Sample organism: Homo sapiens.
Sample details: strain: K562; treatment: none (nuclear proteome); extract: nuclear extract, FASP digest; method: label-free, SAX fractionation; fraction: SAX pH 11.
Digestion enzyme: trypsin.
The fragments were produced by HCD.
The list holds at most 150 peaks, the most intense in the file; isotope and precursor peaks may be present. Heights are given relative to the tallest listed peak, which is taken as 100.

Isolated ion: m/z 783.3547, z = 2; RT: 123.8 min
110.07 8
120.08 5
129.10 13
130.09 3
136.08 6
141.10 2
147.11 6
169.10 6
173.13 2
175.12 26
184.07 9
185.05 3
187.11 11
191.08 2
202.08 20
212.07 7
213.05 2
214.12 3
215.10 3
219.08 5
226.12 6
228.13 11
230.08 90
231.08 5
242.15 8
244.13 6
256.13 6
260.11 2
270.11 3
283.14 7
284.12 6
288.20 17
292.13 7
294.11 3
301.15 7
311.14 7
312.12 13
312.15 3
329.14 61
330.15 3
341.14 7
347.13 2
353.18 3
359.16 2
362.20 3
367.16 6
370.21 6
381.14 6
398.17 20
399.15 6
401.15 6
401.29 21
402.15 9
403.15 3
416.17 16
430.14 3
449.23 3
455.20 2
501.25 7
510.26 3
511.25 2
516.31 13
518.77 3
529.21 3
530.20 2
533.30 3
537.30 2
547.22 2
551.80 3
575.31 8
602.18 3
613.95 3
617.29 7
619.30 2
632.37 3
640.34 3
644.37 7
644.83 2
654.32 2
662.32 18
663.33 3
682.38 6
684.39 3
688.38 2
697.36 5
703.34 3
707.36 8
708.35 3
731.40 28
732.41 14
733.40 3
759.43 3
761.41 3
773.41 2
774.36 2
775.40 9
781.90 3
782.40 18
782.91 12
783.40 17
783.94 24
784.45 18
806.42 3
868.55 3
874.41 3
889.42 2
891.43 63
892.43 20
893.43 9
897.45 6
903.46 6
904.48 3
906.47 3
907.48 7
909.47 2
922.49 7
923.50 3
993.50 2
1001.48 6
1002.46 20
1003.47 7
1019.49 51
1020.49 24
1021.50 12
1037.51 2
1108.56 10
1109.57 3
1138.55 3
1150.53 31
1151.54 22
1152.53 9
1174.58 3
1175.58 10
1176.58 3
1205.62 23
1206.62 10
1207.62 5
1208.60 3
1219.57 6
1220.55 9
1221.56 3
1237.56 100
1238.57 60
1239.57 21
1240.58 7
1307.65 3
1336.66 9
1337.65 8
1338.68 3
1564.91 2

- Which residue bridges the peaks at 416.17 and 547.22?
  For a gap of 131.05, the match is methionine (M), with residue mass 131.04.

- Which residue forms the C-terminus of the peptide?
  The residue is arginine (R).

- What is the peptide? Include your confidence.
  NDVSMQC[+57.0215]SQDILR 99%

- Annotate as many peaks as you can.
  1237.56 y10+ | 230.08 b2+ | 891.43 y7+ | 329.14 b3+ | 1238.57 y10+ isotope | 1019.49 y8+ | 1150.53 y9+ | 731.40 y6+ | 175.12 y1+ | 1020.49 y8+ isotope | 1151.54 y9+ isotope | 1239.57 y10+ 2nd isotope | 401.29 y3+ | 398.17 b4-H2O+ | 892.43 y7+ isotope | 1002.46 y8-NH3+ | 202.08 a2+ | 288.20 y2+ | 416.17 b4+ | 732.41 y6+ isotope | 312.12 b3-NH3+ | 516.31 y4+ | 1021.50 y8+ 2nd isotope | 187.11 int VS | 893.43 y7+ 2nd isotope | 644.37 y5+ | 1240.58 y10+ 3rd isotope | 501.25 y8-H2O++ | 212.07 b2-H2O+ | 311.14 b3-H2O+ | 1003.47 y8-NH3+ isotope | 301.15 a3+ | 169.10 int VS-H2O | 399.15 b4-NH3+ | 1001.48 y8-H2O+ | 231.08 b2+ isotope | 219.08 int SM | 529.21 b5-H2O+ | 330.15 b3+ isotope | 215.10 int DV | 874.41 y7-NH3+ | 733.40 y6+ 2nd isotope | 260.11 int MQ | 213.05 b2-NH3+ | 191.08 int SM-CO | 547.22 b5+

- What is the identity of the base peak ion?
  It is y10+ at m/z 1237.56: the last 10 residues (SMQCSQDILR), charge 1+.

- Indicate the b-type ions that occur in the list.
  b2, b3, b4 and b5.

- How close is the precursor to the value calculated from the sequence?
  We calculate m/z 783.3560, so the error is -1.6 ppm.

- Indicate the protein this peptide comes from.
  Mediator of RNA polymerase II transcription subunit 13 (MED13, Q9UHV7), residues 1268 to 1280.